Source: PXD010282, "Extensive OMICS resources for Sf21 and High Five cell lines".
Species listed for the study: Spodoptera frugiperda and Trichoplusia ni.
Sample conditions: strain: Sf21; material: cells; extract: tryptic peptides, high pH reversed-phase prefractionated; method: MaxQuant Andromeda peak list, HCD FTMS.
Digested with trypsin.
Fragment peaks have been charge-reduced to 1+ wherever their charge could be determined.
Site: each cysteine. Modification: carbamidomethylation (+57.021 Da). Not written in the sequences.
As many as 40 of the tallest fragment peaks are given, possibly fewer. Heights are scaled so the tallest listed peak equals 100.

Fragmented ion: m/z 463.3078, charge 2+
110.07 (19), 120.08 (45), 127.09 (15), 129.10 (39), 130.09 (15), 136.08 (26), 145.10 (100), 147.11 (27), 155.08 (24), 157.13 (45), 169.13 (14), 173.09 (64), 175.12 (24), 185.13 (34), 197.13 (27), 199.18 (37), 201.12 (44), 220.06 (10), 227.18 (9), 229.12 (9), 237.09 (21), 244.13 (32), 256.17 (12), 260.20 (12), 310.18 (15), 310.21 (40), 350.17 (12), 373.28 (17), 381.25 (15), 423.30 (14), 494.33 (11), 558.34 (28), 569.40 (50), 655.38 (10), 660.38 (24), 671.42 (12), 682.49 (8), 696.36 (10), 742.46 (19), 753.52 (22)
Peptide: TAALPVLLK, probability 0.99
Elemental formula: C44H80N10O11 | Monoisotopic mass: 924.6008 Da | Share of listed intensity explained: 48% | Backbone bonds with an ion: 6 of 8 | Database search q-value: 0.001 | Measured neutral mass: 924.601 Da
Fragment annotation:
y1	147.11
y2	260.20
y3	373.28
y5	569.40
y6	682.49
y7	753.52
b2	173.09
b3	244.13
y1-H2O	129.10
y1-NH3	130.09
b2-H2O	155.08
a2	145.10
internal AAL	256.17
internal LPV	310.21
internal ALPV	381.25
internal LPVL	423.30